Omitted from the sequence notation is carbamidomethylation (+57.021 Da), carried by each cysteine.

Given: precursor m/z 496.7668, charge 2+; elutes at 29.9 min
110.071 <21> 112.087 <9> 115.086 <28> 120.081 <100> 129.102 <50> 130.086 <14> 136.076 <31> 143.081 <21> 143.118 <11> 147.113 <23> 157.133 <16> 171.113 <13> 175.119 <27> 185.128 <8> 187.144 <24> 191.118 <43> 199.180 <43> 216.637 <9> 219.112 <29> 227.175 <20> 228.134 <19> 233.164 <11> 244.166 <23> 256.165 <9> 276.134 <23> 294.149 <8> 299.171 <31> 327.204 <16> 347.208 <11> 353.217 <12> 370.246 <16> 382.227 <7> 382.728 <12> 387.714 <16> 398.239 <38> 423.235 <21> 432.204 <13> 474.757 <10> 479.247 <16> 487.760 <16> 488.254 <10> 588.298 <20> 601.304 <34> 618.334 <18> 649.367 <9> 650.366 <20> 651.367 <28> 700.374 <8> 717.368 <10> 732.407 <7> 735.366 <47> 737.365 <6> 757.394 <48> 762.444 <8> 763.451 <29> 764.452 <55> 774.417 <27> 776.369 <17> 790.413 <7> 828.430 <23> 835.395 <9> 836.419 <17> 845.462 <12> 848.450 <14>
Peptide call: FAGVGERTR
Posterior probability: 0.99
Calculated monoisotopic mass: 991.5199 Da | Precursor mass error: -0.9 ppm | Share of listed intensity explained: 37% | Bonds covered: 6 of 8 | Specificity: one end was not made by the enzyme
Matched peaks:
175.119: y1
618.334: y5
774.417: y7
387.714: y7++
845.462: y8
423.235: y8++
219.112: b2
276.134: b3
717.368: b7
601.304: y5-NH3
700.374: y6-NH3
757.394: y7-NH3
828.430: y8-NH3
191.118: a2
487.760: precursor-H2O++
488.254: precursor-NH3++
228.134: internal AGV
112.087: Imm-R-NH3
120.081: Imm-F

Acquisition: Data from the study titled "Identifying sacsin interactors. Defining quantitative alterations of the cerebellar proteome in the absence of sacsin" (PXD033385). Organisms in this study: Homo sapiens and Mus musculus. For digestion, trypsin was used. How were the ions fragmented? By HCD.